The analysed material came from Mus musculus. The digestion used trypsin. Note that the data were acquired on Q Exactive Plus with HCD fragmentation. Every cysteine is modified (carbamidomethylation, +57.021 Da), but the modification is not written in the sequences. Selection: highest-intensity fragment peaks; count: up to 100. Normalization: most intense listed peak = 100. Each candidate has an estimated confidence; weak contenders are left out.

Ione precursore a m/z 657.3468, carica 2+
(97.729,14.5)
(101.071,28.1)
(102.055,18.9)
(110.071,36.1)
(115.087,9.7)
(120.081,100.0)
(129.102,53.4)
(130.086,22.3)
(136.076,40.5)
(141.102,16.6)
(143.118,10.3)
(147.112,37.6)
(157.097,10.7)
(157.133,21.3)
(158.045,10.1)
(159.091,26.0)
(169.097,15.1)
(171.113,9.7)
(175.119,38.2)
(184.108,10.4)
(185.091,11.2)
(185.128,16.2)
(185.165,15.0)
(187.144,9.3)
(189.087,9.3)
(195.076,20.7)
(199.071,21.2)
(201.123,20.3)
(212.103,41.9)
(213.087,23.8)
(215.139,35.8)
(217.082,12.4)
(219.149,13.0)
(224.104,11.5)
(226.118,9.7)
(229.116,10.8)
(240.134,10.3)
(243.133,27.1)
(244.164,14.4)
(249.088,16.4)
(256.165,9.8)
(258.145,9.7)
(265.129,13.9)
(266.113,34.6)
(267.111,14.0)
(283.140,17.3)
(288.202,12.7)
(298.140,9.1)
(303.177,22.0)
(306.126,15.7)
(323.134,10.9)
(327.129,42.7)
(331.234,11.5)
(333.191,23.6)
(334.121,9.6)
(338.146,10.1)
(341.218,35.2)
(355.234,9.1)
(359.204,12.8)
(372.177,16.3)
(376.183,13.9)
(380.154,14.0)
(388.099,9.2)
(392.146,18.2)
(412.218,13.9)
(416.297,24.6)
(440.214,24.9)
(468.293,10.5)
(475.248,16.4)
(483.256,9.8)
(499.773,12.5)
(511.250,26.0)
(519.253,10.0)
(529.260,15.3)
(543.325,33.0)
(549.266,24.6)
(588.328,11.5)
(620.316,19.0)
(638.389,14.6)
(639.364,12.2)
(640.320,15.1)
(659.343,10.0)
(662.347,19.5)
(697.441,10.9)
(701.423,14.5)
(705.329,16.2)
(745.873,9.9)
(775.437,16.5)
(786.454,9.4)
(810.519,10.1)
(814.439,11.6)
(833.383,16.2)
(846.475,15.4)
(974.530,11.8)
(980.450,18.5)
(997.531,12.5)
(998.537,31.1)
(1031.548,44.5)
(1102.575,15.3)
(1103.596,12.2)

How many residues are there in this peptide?
Number of residues: 13.

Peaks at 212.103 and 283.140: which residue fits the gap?
They sit 71.037 apart, and that matches alanine (A) (residue mass 71.037).

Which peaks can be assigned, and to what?
147.112,y1
333.191,y2
549.266,y4
662.347,y5
775.437,y6
846.475,y7
974.530,y9
1031.548,y10
212.103,b2
283.140,b3
129.102,y1-H2O
130.086,y1-NH3
195.076,b2-NH3
265.129,b3-H2O
266.113,b3-NH3
323.134,b4-NH3
380.154,b5-NH3
184.108,a2
226.118,internal PAG
256.165,internal AAL
102.055,imm. E
159.091,imm. W

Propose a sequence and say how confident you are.
NPAGGAALLSEWK - confident